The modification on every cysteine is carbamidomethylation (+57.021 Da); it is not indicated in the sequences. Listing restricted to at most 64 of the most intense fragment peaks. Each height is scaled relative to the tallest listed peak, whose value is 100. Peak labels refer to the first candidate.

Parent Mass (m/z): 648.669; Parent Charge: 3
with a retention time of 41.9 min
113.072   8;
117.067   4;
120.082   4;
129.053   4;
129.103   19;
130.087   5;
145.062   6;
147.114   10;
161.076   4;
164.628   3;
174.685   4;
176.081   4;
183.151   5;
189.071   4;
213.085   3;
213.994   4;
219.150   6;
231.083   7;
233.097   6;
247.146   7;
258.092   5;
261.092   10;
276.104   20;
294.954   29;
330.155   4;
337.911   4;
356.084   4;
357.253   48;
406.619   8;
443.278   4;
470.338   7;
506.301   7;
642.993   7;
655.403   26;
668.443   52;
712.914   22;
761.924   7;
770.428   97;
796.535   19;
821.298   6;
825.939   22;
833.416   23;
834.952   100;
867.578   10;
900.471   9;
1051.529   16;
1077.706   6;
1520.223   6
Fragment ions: 147.114 -> y1, 357.253 -> y3, 470.338 -> y4, 668.443 -> y6, 796.535 -> y7, 867.578 -> y8, 655.403 -> y12 2+, 712.914 -> y13 2+, 770.428 -> y14 2+, 834.952 -> y15 2+, 900.471 -> y16 2+, 145.062 -> b2, 276.104 -> b3, 129.103 -> y1-H2O, 130.087 -> y1-NH3, 825.939 -> y15-H2O 2+, 258.092 -> b3-H2O, 117.067 -> a2, 642.993 -> p-NH3 3+, 161.076 -> int(GM-CO), 189.071 -> int(GM), 233.097 -> int(ME-CO), 261.092 -> int(ME)
Top hit: SGMEN(deam)DTNNLAKPTLPIK, 0.98
Modifications: deamidation on N5
Monoisotopic mass: 1942.9670 Da
Share of listed intensity explained: 74%
Backbone bonds with an ion: 11 of 17
Organism: Homo sapiens
Stretches of unproven order: S1-G2, T7-L10, P13-T14, P16-I17

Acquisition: Sample source (organism): Homo sapiens. Frag. method: HCD.